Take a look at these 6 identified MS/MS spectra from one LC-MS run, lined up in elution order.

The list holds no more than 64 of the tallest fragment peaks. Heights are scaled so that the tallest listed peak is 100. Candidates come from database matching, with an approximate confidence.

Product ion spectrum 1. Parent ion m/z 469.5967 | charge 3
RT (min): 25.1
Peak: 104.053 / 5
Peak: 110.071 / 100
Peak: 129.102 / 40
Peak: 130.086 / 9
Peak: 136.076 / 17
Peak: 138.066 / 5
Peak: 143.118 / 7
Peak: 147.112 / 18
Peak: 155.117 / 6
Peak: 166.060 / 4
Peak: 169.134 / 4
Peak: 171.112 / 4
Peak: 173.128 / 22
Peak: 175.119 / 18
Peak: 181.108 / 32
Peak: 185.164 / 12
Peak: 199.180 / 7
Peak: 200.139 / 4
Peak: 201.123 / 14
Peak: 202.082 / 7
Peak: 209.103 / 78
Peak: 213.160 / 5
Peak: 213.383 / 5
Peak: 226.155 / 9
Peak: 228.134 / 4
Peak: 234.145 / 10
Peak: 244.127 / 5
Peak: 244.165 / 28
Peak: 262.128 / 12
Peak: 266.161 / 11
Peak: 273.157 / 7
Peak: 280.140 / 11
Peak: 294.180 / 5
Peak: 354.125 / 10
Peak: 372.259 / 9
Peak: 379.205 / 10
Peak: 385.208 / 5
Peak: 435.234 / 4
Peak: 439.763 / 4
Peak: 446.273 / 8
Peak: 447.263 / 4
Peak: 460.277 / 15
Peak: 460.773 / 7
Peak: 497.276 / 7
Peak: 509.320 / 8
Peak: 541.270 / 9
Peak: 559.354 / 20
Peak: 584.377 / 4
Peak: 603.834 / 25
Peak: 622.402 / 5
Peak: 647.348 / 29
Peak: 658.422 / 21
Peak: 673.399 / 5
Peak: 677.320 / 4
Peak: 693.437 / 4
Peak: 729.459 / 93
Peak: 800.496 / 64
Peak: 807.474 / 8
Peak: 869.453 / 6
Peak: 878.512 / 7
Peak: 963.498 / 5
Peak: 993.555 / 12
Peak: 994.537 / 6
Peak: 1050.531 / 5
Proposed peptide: LSGGVDANALHKPK
Estimated confidence: very high
Mass error: +0.4 ppm; Explained intensity: 38%; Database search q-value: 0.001; Order taken from the database: G3-V5
Fragment matches: imm H 110.071, y1-H2O 129.102, y1-NH3 130.086, y1 147.112, a2 173.128, b2 201.123, int(SGG) 202.082, y2-H2O 226.155, y2 244.165, y3 372.259, y8²⁺ 439.763, y9²⁺ 497.276, y4 509.320, y12²⁺ 603.834, y5 622.402, y13²⁺ 647.348, y6 693.437, y7 807.474, y8 878.512, y9 993.555

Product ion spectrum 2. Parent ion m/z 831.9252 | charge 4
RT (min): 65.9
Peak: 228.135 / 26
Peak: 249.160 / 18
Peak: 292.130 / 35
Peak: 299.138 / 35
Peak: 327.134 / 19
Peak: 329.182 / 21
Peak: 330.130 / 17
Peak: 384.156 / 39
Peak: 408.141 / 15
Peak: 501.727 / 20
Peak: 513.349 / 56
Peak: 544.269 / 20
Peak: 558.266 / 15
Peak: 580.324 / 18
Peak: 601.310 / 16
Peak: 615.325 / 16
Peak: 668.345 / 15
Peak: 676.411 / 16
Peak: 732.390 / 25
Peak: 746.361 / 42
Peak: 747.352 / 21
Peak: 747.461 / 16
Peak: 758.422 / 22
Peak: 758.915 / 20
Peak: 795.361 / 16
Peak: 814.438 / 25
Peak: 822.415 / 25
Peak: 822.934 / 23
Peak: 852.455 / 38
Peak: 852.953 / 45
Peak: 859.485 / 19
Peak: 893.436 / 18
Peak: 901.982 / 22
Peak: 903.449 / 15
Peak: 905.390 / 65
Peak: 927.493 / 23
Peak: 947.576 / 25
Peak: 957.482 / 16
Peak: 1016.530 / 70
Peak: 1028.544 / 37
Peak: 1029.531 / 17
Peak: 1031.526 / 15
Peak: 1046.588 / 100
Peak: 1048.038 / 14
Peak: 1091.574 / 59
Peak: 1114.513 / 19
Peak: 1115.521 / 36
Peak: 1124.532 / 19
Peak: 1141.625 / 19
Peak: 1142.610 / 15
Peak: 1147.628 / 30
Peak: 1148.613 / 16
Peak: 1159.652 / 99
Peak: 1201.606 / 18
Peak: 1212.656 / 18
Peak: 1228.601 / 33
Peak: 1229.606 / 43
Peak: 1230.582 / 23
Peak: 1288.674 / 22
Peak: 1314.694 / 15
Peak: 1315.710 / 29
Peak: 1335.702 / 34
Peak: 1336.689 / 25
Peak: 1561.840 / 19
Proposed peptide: NNYHTFQPLLYQ(+0.98)VSTGGLEPDSIAYPLRK selected as M+2
Estimated confidence: high
Other possibilities: NNYHTFQPLLYQVSTGGLEPDSIAYPLRK selected as M+3 - very low
Deamidation and a 13C precursor both add about 1 Da.
Explained intensity: 38%; Order taken from the database: N1-Q7, Y11-Q12, S14-T15, G16-L18, P20-D21, S22-I23, P26-K29
Fragment matches (top candidate): int(GGL) 228.135, int(TGGL) 329.182, b8²⁺ 501.727, y4 513.349, b9²⁺ 558.266, y10²⁺ 580.324, y5 676.411, y6 747.461, y14²⁺ 758.422, y16²⁺ 852.455, y16²⁺ isotope 852.953, y17²⁺ 901.982, b7 905.390, y8 947.576, y19²⁺ 1048.038, b9 1115.521, y10-H2O 1141.625, y10-NH3 1142.610, y10 1159.652, b10 1228.601, b10 isotope 1229.606, y11 1288.674

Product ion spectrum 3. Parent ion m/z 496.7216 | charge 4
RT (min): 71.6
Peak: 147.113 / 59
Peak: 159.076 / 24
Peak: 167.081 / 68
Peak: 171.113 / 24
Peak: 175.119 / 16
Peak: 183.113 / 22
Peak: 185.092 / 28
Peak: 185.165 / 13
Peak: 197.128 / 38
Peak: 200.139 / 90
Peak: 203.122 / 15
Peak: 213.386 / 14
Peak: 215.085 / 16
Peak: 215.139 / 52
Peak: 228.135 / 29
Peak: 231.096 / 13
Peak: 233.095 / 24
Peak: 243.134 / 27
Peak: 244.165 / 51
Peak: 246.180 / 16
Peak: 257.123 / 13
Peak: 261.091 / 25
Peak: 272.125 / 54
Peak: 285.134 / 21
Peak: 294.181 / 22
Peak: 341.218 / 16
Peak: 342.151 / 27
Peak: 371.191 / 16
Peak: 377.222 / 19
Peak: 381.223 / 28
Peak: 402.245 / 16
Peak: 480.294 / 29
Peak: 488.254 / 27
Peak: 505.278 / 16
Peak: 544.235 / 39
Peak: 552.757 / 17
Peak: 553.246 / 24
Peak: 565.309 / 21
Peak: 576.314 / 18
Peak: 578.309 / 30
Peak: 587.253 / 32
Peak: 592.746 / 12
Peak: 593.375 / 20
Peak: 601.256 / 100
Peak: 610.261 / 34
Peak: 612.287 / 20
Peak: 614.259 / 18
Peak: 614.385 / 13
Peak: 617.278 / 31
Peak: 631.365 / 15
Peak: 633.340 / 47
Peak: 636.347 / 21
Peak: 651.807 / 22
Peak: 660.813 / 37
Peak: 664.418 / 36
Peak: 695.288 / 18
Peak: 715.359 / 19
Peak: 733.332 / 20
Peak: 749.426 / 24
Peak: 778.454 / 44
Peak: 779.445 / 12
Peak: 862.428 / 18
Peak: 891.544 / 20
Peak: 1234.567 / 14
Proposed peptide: EMVGDMPTEMFHHFFK selected as M+1
Estimated confidence: very high
Explained intensity: 18%; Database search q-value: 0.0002; Order taken from the database: E1-M2, V3-M6, T8-M10, F11-H12, H13-F14
Fragment matches: y1 147.113, a2 233.095, b2 261.091, y2 294.181, b3-H2O 342.151, y8-H2O²⁺ 552.757, y8-NH3²⁺ 553.246, y4 578.309, y9²⁺ 612.287, y10-H2O²⁺ 651.807, y10²⁺ 660.813, y6 862.428

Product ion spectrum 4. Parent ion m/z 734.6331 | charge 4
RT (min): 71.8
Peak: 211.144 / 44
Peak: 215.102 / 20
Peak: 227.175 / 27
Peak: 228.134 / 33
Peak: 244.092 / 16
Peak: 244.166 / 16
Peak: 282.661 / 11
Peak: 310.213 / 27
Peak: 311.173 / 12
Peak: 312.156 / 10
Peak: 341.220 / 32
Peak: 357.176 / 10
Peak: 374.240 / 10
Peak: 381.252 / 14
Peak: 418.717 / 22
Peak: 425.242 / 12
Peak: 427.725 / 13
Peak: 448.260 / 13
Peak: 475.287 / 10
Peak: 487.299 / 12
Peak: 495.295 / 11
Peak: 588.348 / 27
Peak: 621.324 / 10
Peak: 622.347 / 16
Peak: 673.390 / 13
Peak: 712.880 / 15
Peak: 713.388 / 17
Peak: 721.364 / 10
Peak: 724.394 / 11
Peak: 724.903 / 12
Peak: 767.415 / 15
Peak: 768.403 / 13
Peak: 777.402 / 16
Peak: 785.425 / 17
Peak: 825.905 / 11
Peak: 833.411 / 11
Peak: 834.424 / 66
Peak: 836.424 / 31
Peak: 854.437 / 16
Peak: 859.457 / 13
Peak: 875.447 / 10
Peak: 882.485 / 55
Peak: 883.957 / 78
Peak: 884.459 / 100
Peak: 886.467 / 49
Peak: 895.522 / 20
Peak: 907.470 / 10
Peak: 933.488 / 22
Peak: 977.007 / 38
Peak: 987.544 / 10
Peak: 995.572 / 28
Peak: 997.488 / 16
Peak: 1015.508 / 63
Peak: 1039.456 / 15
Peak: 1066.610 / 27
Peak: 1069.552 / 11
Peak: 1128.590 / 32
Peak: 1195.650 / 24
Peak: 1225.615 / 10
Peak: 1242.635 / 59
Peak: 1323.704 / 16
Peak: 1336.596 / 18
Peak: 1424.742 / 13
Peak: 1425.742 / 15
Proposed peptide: DVPLVANSGQSVVNETQEALFFTSRPK selected as M+2
Estimated confidence: high
Other possibilities: DVPLVAN(+0.98)SGQSVVNETQEALFFTSRPK selected as M+1 - very low
Deamidation and a 13C precursor both add about 1 Da.
Explained intensity: 51%; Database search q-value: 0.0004; Order taken from the database: D1-V2, V5-S8, G9-Q10, S24-R25, P26-K27
Fragment matches (top candidate): b2 215.102, y2 244.166, int(VPL) 310.213, b3 312.156, int(PLVA) 381.252, b4 425.242, y4 487.299, int(PLVAN) 495.295, y5 588.348, y12²⁺ 712.880, y13-H2O²⁺ 768.403, y13²⁺ 777.402, y14-NH3²⁺ 825.905, y14²⁺ 834.424, b9-NH3 836.424, y15-NH3²⁺ 875.447, y7 882.485, y15²⁺ 883.957, y15²⁺ isotope 884.459, y16²⁺ 933.488, y17²⁺ 977.007, y8 995.572, y9 1066.610, y19²⁺ 1069.552, y10 1195.650, y11 1323.704, y12 1424.742, y12 isotope 1425.742

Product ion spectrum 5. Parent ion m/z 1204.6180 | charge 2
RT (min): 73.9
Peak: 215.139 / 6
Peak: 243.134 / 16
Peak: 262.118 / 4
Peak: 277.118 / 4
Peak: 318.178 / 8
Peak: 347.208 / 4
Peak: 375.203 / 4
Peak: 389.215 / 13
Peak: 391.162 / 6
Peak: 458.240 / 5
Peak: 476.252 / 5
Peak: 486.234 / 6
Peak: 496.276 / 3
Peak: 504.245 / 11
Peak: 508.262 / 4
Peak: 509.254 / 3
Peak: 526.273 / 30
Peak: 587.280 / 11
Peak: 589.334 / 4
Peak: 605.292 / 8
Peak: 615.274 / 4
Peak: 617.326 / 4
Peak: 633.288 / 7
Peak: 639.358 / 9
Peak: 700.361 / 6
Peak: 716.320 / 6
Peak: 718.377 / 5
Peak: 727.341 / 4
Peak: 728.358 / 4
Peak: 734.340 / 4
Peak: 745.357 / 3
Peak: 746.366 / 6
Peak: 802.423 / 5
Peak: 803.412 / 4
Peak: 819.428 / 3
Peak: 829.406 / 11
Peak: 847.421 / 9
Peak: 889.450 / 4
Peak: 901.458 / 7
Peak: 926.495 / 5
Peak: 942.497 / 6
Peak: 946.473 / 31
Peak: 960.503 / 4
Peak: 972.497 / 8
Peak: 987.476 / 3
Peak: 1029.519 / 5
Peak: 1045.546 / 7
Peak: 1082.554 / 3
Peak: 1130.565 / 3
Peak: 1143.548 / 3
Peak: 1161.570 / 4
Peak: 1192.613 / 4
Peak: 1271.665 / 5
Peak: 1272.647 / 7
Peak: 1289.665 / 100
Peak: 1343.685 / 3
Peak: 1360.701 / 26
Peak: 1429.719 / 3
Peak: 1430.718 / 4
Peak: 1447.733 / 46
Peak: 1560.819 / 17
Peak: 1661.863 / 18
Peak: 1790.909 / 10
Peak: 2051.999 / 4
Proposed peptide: IEIGGFETLSAPFVGSYIHAGNK selected as M+1
Estimated confidence: very high
Explained intensity: 76%; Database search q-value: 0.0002; Order taken from the database: I1-E2, I3-F6, G21-K23
Fragment matches: a2 215.139, b2 243.134, int(GGF) 262.118, int(FE) 277.118, y3 318.178, int(IGGF) 375.203, y4 389.215, int(GGFE) 391.162, y5 526.273, a6 589.334, b6 617.326, y6 639.358, a7 718.377, b7-H2O 728.358, b7 746.366, y7 802.423, a8 819.428, b8-H2O 829.406, b8 847.421, y8 889.450, b9-H2O 942.497, y9 946.473, b9 960.503, b10-H2O 1029.519, y10 1045.546, y11 1192.613, y12-H2O 1271.665, y12-NH3 1272.647, y12 1289.665, y13-NH3 1343.685, y13 1360.701, y14-H2O 1429.719, y14-NH3 1430.718, y14 1447.733, y15 1560.819, y16 1661.863, y17 1790.909

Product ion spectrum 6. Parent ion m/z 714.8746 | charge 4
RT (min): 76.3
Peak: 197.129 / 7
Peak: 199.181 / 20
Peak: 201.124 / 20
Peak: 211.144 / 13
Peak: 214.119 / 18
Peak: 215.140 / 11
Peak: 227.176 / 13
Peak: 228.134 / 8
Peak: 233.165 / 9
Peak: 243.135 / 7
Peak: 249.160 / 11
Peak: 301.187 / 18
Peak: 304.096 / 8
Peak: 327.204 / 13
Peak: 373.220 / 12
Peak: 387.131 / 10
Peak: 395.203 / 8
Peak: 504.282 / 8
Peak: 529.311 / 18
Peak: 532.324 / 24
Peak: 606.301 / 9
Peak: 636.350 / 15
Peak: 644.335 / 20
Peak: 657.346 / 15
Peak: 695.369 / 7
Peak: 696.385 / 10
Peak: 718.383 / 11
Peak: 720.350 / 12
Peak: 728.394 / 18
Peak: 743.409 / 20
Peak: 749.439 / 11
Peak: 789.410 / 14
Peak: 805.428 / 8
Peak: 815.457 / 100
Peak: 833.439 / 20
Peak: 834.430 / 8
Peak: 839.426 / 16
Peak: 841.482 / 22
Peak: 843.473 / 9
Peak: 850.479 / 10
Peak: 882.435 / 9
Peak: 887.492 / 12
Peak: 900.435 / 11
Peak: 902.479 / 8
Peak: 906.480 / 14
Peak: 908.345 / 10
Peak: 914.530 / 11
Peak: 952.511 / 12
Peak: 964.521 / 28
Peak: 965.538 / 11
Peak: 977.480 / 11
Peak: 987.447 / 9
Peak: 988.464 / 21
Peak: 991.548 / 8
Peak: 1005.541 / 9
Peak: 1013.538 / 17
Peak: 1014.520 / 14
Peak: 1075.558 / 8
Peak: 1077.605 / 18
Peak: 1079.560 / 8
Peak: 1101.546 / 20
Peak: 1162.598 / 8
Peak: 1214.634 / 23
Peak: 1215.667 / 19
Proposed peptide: KFIDPDPSLVDNQSSAQVVPWPFIR selected as M+1
Estimated confidence: high
Explained intensity: 22%; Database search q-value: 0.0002; Order taken from the database: K1-D4, P5-S8, V10-V18, P20-W21, P22-R25
Fragment matches: int(QVV) 327.204, b4 504.282, y4 532.324, y6 815.457, b8-H2O 882.435, b8 900.435, y7 914.530, b9 1013.538, b21²⁺ 1162.598

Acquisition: Organism(s): Maribacter sp. MAR_2009_72. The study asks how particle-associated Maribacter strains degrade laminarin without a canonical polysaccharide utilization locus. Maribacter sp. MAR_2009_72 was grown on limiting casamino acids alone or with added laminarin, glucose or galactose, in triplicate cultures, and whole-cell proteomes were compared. The protease here was trypsin. The instrument was Q Exactive HF, and the fragmentation method was HCD.